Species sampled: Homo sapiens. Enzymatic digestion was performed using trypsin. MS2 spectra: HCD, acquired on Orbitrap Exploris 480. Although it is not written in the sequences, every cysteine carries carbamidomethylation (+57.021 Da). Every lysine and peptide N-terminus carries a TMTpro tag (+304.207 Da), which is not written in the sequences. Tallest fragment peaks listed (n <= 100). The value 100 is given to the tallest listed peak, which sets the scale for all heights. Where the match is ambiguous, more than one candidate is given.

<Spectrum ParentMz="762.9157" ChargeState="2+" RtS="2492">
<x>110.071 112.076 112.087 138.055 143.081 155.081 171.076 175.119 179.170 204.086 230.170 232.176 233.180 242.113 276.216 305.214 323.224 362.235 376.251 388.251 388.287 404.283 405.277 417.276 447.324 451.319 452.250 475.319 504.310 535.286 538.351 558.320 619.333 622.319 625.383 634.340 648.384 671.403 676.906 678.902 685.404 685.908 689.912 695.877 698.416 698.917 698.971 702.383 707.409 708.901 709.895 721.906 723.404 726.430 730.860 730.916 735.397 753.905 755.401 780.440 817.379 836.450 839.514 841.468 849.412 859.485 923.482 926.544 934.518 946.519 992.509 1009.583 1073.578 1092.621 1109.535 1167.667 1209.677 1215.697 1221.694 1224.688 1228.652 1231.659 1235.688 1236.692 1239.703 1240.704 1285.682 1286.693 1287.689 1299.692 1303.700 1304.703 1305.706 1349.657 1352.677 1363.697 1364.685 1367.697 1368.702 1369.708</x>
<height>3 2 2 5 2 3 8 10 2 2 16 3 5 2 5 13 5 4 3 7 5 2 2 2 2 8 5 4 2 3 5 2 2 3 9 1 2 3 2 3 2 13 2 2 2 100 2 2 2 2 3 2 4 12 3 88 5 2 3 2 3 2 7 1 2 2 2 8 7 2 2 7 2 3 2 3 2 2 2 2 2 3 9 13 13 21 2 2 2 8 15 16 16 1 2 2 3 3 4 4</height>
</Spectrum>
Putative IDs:
1. M(+15.99)M(+15.99)SLTSSK: 0.90
Modified residues: oxidation on M1 and oxidation on M2 | Error: -1.0 ppm | Matched intensity: 29% | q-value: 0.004 | From protein: Serine protease HTRA1 (HTRA1, Q92743) | Residues: 387-394 | Neutral mass: 1523.817 Da
Ion assignments: 730.916: precursor-CH4SO 2+, 305.214: cleaved tag, 726.430: y_4, 625.383: y_3, 451.319: y_1, 926.544: y_6, 1009.583: y_7-CH4SO, 839.514: y_5, 538.351: y_2, 735.397: b_4-CH4SO, 452.250: b_1, 622.319: b_3-CH4SO, 535.286: b_2-CH4SO, 836.450: b_5-CH4SO, 1073.578: y_7, 753.905: precursor-H2O 2+, 923.482: b_6-CH4SO